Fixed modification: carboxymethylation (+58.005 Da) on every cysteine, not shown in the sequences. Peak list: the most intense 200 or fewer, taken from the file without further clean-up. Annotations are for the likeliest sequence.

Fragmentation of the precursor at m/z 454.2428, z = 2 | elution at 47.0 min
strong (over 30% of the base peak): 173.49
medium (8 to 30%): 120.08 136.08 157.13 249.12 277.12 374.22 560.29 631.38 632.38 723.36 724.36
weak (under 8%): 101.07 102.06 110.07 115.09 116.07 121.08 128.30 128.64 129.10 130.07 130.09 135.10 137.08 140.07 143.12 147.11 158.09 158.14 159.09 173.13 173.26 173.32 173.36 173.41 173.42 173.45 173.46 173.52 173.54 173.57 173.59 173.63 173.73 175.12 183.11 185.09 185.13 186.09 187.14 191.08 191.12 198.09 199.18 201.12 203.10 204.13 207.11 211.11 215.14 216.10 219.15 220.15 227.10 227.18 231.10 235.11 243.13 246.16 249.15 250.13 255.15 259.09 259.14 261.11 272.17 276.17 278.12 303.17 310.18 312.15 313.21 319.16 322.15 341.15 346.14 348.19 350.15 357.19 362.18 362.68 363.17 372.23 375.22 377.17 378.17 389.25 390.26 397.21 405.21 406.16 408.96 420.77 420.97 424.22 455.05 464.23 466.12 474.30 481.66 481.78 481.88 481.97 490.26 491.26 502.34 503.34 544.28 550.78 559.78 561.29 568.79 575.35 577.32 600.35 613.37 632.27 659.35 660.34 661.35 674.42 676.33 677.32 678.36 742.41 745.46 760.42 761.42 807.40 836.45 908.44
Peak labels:
101.07 → Imm-Q
136.08 → Imm-Y
137.08 → Imm-Y M+1
157.13 → a2
158.09 → y1-17
158.14 → a2 M+1
159.09 → Imm-W
175.12 → y1
185.13 → b2
246.16 → y2
348.19 → b3
357.19 → y3-17
362.18 → y5(2+)
362.68 → y5(2+) M+1
374.22 → y3
375.22 → y3 M+1
560.29 → y4
561.29 → y4 M+1
723.36 → y5
724.36 → y5 M+1
Peptide call: ALYWQAR
Estimated probability: 99%
Modified residues: none; Calculated mass: 906.4712 Da; Precursor error: -0.2 ppm; Measured neutral mass: 906.471 Da; Order not fixed by the main ion series: A1-L2

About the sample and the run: Organism of origin: Sus scrofa. Sample details: material: vocal fold; treatment: decellularized. Proteolysis: trypsin. Acquired on Orbitrap Fusion.